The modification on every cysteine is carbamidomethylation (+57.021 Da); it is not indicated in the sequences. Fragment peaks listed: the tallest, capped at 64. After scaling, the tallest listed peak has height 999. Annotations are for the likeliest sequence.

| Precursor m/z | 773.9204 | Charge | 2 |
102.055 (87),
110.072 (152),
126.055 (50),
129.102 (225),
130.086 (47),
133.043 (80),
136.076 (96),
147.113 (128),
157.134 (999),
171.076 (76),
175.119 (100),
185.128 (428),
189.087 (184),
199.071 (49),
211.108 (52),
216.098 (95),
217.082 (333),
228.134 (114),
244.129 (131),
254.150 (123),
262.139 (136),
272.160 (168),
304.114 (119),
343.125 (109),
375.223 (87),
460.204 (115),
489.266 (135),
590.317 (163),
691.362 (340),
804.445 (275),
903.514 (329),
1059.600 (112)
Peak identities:
imm. E: 102.06
y1-H2O: 129.10
y1-NH3: 130.09
y1: 147.11
a2: 157.13
b2: 185.13
internal-SE-CO: 189.09
internal-SE-H2O: 199.07
internal-TN: 216.10
internal-SE: 217.08
internal-NL: 228.13
y2-H2O: 244.13
b3-H2O: 254.15
y2: 262.14
b3: 272.16
internal-SES: 304.11
y3: 375.22
y4: 489.27
y5: 590.32
y6: 691.36
y7: 804.45
y8: 903.51
y10: 1059.60
Match: AISESGVVLTTNLDK, probability 99%
Elemental formula: C66H115N17O25
Monoisotopic mass: 1545.8250 Da
Error: +0.8 ppm
Backbone bonds with an ion: 11 of 14
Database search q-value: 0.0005
From protein: Carboxylesterase 1C (Ces1c, P10959)
Observed mass: 1545.826 Da
Order taken from the database: A1-I2, E4-S5, G6-V7

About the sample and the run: Derived from Rattus norvegicus. Sample details: method: nanoLC-MS/MS, data-dependent acquisition, label-free. The peptides result from digestion with trypsin.